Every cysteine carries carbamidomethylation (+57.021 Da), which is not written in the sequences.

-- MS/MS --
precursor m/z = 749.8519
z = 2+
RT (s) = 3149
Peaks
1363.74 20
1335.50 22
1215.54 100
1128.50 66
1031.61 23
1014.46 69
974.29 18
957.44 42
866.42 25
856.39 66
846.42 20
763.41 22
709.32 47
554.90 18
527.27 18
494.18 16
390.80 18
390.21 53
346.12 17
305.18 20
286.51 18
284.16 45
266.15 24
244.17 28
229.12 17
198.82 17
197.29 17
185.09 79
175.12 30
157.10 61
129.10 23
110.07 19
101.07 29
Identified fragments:
175.12	y1 +R
390.21	y4 +GSA
709.32	y7 +GFD
856.39	y8 +F
957.44	y9 +T
1014.46	y10 +G
1128.50	y11 +N
1215.54	y12 +S
185.09	b2 +SP
284.16	b3 +V
266.15	b3-H2O
157.10	a2
First choice: SPVSNGTFGFDGSAR - 0.99
Molecular formula: C64H95N19O23
Theoretical neutral mass: 1497.6848 Da
Mass error: +3.0 ppm
Explained intensity: 62%
Bond coverage: 9 of 14
Neutral mass: 1497.689 Da

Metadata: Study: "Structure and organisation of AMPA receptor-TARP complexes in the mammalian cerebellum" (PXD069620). The sample is from Sus scrofa domesticus. Native AMPA receptor complexes were purified from pig cerebellar synaptosomes with a GluA4-selective nanobody and analysed by label-free semi-quantitative proteomics to define core subunit and auxiliary subunit (TARP) composition. Triplicate purifications compared digitonin solubilisation, solubilisation with LMNG, and digitonin solubilisation after immunodepletion of GluA2. Conditions of this sample: material: cerebellar synaptosome AMPA receptor complexes; treatment: GluA4 nanobody (Nb74) pull-down. Protein digestion was performed with trypsin. How were the spectra acquired? On Q Exactive Plus, using HCD.